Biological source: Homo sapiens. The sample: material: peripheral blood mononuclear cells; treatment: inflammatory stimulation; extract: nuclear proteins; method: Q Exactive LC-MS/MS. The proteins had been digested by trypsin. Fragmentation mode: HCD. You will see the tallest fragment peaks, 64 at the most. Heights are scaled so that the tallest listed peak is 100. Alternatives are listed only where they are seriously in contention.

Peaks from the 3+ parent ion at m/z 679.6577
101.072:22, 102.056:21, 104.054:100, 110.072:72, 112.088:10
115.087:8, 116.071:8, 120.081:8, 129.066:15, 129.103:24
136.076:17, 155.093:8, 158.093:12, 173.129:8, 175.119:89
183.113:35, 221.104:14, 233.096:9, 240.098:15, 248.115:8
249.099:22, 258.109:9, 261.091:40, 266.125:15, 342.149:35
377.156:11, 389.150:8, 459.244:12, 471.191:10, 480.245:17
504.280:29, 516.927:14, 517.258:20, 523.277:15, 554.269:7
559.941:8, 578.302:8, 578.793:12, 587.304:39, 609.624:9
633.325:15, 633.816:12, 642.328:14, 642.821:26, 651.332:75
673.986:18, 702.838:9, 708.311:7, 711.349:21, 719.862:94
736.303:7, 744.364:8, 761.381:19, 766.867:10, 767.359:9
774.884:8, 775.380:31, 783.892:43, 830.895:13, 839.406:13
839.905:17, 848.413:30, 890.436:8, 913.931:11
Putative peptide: (pyro)-QVMEQHQQQRQESLER (confidence 99%)
Theoretical neutral mass: 2035.9494 Da; Precursor error: +0.9 ppm; Bond coverage: 12 of 15; Organism: Homo sapiens; Precursor neutral mass: 2035.951 Da
Assigned peaks: {"175.119": "y1+", "504.280": "y4+", "633.325": "y5+", "761.381": "y6+", "459.244": "y7++", "523.277": "y8++", "587.304": "y9++", "651.332": "y10++", "719.862": "y11++", "783.892": "y12++", "848.413": "y13++", "913.931": "y14++", "609.624": "y14+++", "342.149": "b3+", "471.191": "b4+", "736.303": "b6+", "158.093": "y1-NH3+", "578.302": "y9-H2O++", "578.793": "y9-NH3++", "642.328": "y10-H2O++", "642.821": "y10-NH3++", "711.349": "y11-NH3++", "774.884": "y12-H2O++", "775.380": "y12-NH3++", "839.406": "y13-H2O++", "839.905": "y13-NH3++", "183.113": "a2+", "708.311": "a6+", "673.986": "parent-NH3+++", "233.096": "ME-CO internal", "240.098": "EQ-H2O internal", "258.109": "EQ internal", "261.091": "ME internal", "266.125": "QH internal", "389.150": "MEQ internal", "101.072": "immonium Q", "102.056": "immonium E", "104.054": "immonium M", "110.072": "immonium H", "112.088": "immonium R-NH3"}